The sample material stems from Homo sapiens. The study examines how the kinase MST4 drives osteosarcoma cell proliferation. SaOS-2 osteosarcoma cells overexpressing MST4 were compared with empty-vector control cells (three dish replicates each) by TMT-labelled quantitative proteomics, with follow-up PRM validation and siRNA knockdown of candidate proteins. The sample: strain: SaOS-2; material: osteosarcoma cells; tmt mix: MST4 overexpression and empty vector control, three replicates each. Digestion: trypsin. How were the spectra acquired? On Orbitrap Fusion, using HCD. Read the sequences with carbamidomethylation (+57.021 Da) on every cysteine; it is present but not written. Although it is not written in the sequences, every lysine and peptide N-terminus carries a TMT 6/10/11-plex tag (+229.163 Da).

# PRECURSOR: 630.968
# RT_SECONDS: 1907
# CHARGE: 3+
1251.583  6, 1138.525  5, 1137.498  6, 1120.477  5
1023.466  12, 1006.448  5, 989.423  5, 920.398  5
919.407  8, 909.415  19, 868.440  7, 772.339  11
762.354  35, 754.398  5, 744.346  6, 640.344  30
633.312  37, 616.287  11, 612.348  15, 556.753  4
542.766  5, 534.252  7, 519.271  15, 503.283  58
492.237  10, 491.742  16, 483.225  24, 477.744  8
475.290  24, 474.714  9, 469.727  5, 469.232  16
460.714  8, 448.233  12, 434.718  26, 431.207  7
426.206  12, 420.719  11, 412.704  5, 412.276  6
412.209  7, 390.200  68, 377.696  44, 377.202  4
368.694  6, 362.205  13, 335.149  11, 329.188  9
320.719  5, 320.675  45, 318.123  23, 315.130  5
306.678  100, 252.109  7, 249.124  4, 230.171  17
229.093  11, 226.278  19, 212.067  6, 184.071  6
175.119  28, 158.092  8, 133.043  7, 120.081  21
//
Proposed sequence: CLHNNNFENALCR
Conf.: 99%
PTMs: only the fixed ones
Elemental formula: C75[13C]4H124N25[15N]O24S2
Theoretical neutral mass: 1889.8828 Da
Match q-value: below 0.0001
Observed mass: 1889.882 Da
Ion assignments: [(390.200, "b1"), (503.283, "b2"), (320.675, "b3++"), (377.696, "b4++"), (633.312, "y5"), (762.354, "y6"), (640.344, "b3"), (175.119, "y1"), (434.718, "b5++"), (483.225, "b6-NH3++"), (475.290, "a2"), (318.123, "y2-NH3"), (120.081, "imm F"), (909.415, "y7"), (230.171, "intact tag"), (491.742, "b6++"), (612.348, "a3"), (519.271, "y4"), (362.205, "a1"), (448.233, "y3"), (426.206, "b5-NH3++"), (1023.466, "y8"), (335.149, "y2"), (229.093, "internal NN"), (616.287, "y5-NH3"), (158.092, "y1-NH3"), (431.207, "y3-NH3"), (133.043, "imm C(cam)"), (252.109, "internal HN"), (744.346, "y6-H2O"), (368.694, "b4-H2O++"), (1120.477, "y9-NH3"), (1006.448, "y8-NH3"), (315.130, "internal ENA")]